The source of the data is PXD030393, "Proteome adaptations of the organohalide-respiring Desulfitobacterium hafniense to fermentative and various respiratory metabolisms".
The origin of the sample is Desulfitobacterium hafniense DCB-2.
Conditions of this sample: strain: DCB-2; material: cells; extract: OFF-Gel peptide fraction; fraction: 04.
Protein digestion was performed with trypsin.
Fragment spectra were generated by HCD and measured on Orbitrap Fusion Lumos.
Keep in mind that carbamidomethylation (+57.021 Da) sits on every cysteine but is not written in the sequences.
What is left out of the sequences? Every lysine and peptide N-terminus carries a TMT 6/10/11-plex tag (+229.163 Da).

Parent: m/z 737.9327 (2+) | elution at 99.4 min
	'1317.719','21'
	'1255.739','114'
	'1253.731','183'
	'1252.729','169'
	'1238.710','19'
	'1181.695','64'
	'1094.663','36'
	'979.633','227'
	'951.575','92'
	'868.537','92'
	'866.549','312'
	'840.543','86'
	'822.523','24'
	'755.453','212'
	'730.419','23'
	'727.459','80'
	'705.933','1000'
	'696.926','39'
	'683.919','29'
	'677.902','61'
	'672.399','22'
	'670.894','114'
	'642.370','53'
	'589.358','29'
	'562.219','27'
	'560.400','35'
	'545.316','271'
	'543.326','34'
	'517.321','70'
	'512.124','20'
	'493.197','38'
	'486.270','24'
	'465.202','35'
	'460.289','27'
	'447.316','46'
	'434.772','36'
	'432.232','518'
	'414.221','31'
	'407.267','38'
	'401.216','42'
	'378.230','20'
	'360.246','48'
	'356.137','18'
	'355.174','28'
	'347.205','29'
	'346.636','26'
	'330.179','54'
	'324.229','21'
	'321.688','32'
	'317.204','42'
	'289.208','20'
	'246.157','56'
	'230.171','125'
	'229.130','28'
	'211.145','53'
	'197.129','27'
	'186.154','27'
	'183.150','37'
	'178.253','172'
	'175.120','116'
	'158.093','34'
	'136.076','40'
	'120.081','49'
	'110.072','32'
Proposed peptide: SDIPIIM[Oxidation]LTAR
Confidence in the match: firm, 99%
Other candidates: none found
Modified residues: oxidation on M7; Monoisotopic mass: 1473.8428 Da; Error: +5.5 ppm; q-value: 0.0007; Protein match: Stage 0 sporulation protein A homolog (Dhaf_3739, B8FRJ5); Organism: Desulfitobacterium hafniense; Neutral mass: 1473.851 Da; Order taken from the database: none
Fragment annotation: 158.093 = y(1)-NH3 | 175.120 = y(1) | 229.130 = y(2)-NH3 | 230.171 = whole tag | 246.157 = y(2) | 289.208 = a(1) | 317.204 = b(1) | 324.229 = internal IPI | 330.179 = y(3)-NH3 | 347.205 = y(3) | 414.221 = b(2)-H2O | 432.232 = b(2) | 460.289 = y(4) | 517.321 = a(3) | 543.326 = y(5)-CH4SO | 545.316 = b(3) | 642.370 = b(4) | 705.933 = parent-CH4SO++ | 727.459 = a(5) | 755.453 = b(5) | 840.543 = a(6) | 866.549 = y(8)-CH4SO | 868.537 = b(6) | 951.575 = b(7)-CH4SO | 979.633 = y(9)-CH4SO | 1094.663 = y(10)-CH4SO